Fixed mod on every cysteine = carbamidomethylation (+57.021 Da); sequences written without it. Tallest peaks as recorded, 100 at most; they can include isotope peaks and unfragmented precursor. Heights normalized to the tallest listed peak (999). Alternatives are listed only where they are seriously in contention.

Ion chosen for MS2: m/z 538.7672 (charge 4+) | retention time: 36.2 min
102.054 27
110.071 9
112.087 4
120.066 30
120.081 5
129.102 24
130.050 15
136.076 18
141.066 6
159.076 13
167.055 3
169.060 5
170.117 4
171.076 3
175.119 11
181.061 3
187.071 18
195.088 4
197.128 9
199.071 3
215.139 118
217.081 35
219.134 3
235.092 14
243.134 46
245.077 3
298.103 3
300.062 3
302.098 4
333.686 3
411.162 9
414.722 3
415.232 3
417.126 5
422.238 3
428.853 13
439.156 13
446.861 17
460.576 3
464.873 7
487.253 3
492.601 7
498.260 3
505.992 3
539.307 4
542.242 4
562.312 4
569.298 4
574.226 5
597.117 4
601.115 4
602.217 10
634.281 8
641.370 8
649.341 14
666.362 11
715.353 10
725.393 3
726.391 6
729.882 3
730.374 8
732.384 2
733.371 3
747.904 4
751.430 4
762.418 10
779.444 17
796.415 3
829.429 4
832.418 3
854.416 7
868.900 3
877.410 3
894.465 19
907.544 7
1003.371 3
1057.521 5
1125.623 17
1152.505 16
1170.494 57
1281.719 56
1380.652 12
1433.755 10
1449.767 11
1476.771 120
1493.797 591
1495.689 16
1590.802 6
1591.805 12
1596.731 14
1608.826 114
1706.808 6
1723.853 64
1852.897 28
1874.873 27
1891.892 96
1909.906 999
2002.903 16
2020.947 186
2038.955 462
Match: LEGEDDPDRSMKLSFRTR (confidence 0.99)
Monoisotopic mass: 2151.0379 Da
Cleavages seen: 12 of 17
Source protein: Chromogranin-A (Chga, P26339)
Location: 374-391
Precursor neutral mass: 2151.040 Da
Order not fixed by the main ion series: P7-D8, S10-M11, S14-T17
Peak annotations:
102.05,Imm-E
112.09,Imm-R-NH3
120.08,Imm-F
159.08,internal-EG-CO
169.06,internal-EG-H2O
175.12,y1
187.07,internal-EG
215.14,a2
217.08,internal-ED-CO
243.13,b2
245.08,internal-ED
302.10,internal-GED
333.69,y5++
417.13,internal-GEDD
562.31,y4-NH3
649.34,y5-NH3
666.36,y5
715.35,internal-PDRSMK
762.42,y6-NH3
779.44,y6
907.54,y7
1125.62,y9
1281.72,y10
1476.77,y12-NH3
1493.80,y12
1590.80,y13-H2O
1591.81,y13-NH3
1608.83,y13
1723.85,y14
1852.90,y15
1891.89,y16-H2O
1909.91,y16
2020.95,y17-H2O
2038.96,y17

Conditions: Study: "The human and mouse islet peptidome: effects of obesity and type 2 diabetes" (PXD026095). Organisms in this study: Homo sapiens and Mus musculus. No protease step here; the peptides were measured undigested. Spectra were acquired on Q Exactive.